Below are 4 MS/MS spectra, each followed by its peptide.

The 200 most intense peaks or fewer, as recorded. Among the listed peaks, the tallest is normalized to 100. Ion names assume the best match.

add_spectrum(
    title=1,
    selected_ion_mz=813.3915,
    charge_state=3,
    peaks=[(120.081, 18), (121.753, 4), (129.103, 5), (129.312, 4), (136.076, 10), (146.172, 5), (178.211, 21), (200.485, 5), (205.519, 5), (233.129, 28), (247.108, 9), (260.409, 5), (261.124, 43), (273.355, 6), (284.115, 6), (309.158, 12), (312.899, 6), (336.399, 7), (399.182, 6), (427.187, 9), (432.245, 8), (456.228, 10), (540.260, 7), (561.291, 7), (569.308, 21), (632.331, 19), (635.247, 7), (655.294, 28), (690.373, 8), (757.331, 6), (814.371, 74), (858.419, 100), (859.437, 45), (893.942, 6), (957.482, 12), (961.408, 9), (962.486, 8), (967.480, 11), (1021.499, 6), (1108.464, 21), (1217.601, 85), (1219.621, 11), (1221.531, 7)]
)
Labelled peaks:
  432.245 y4
  561.291 y5 +E
  632.331 y6 +A
  858.419 y8 +PE
  957.482 y9 +V
  1217.601 y11 +PY
  961.408 b9
  1108.464 b10 +F
  129.103 y1-H2O
  247.108 b2-H2O
  635.247 b6-H2O
  233.129 int. PY-CO
  261.124 int. PY
  309.158 int. PPN
  569.308 int. PPNFL
  655.294 int. PEAELD
  120.081 immonium F
  136.076 immonium Y
Candidates, best first:
1. YTSPGM[Oxidation]PPNFLPYVPEAELDGK (confidence 90%)
Chemical formula: C112H164N24O35S; Source protein: Asparagine synthetase [glutamine-hydrolyzing] (LOC113495260, A0A7E5VN03); Protein's organism: Trichoplusia ni; Precursor neutral mass: 2437.153 Da

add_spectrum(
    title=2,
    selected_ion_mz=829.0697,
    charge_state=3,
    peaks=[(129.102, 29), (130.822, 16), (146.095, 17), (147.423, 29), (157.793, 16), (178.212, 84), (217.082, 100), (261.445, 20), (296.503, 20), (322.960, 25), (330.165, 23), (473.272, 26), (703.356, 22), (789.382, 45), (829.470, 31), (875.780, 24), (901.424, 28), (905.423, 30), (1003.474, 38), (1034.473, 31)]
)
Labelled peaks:
  473.272 y5
  703.356 y7 +TE
  905.423 y9 +SD
  1034.473 y10 +E
  217.082 b2 +SE
  330.165 b3 +I
  129.102 y1-H2O
Candidates, best first:
1. SEILELHADDSKIESDTETGPAK (confidence 90%)
Chemical formula: C104H169N27O43; Source protein: Venom dipeptidyl peptidase 4 (LOC113501552, A0A7E5WD01); Protein's organism: Trichoplusia ni; Precursor neutral mass: 2484.187 Da

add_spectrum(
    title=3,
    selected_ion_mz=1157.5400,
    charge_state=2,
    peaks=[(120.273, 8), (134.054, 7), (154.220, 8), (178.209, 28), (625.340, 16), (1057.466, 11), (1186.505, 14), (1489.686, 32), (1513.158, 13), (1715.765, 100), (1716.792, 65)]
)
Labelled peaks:
  625.340 y5
  1057.466 y9
  1186.505 y10 +E
  1489.686 y13 +GFV
  1715.765 y15 +PE
Candidates, best first:
1. TSPLAEPEGFVESETDYSSIR (confidence 90%)
Chemical formula: C100H152N24O39; Source protein: GTP-binding protein 1 (LOC113504522, A0A7E5WPH0); Protein's organism: Trichoplusia ni; Precursor neutral mass: 2313.065 Da

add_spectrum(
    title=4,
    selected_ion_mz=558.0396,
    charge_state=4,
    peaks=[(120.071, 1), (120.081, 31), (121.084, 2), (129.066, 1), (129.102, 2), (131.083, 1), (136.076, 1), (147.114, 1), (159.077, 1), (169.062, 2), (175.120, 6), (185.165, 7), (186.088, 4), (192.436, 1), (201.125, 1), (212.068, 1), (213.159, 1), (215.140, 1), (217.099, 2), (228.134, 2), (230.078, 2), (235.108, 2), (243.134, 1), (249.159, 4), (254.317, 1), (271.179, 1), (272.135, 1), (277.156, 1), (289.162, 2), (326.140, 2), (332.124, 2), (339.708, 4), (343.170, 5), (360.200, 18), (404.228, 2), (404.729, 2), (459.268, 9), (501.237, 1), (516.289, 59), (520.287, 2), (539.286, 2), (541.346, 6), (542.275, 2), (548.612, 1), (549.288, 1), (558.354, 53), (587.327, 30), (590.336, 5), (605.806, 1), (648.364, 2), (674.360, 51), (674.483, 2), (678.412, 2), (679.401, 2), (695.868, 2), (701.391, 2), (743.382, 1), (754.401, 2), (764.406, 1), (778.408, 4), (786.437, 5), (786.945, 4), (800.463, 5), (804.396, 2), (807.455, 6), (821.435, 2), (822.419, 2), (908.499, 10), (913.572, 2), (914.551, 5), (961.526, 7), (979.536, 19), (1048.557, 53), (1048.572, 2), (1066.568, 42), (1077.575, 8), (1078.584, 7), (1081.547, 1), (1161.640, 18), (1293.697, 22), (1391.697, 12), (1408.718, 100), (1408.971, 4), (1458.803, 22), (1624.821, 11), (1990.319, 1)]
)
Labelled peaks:
  175.120 y1 +R
  289.162 y2 +N
  360.200 y3 +A
  459.268 y4 +V
  516.289 y5 +G
  587.327 y6 +A
  674.360 y7 +S
  821.435 y8 +F
  541.346 b5
  271.179 b5^2+
  678.412 b6 +H
  339.708 b6^2+
  807.455 b7 +E
  404.228 b7^2+
  908.499 b8 +T
  979.536 b9 +A
  1066.568 b10 +S
  590.336 b11^2+ +I
  1293.697 b12 +N
  1408.718 b13 +D
  778.408 b14^2+ +F
  272.135 y2-NH3
  343.170 y3-NH3
  804.396 y8-NH3
  961.526 b9-H2O
  1048.557 b10-H2O
  1161.640 b11-H2O
  1391.697 b13-NH3
  695.868 b13-H2O^2+
  1624.821 b15-H2O
  129.066 int. AG
  131.083 int. TG-CO
  159.077 int. TG
  186.088 int. AN
  201.125 int. SI
  215.140 int. LT
  217.099 int. FS-H2O
  228.134 int. IN
  230.078 int. ND
  235.108 int. FS
  120.081 immonium F
  121.084 immonium F isotope
Candidates, best first:
1. RLTGLHETASINDFSAGVANR (confidence 99%)
Chemical formula: C94H153N31O32; Precursor neutral mass: 2228.129 Da

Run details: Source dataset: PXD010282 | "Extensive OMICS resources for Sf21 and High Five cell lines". Organisms in this study: Spodoptera frugiperda and Trichoplusia ni. Digestion enzyme: trypsin. Multiply charged fragments may be listed at their singly charged m/z, since the data were charge-deconvoluted.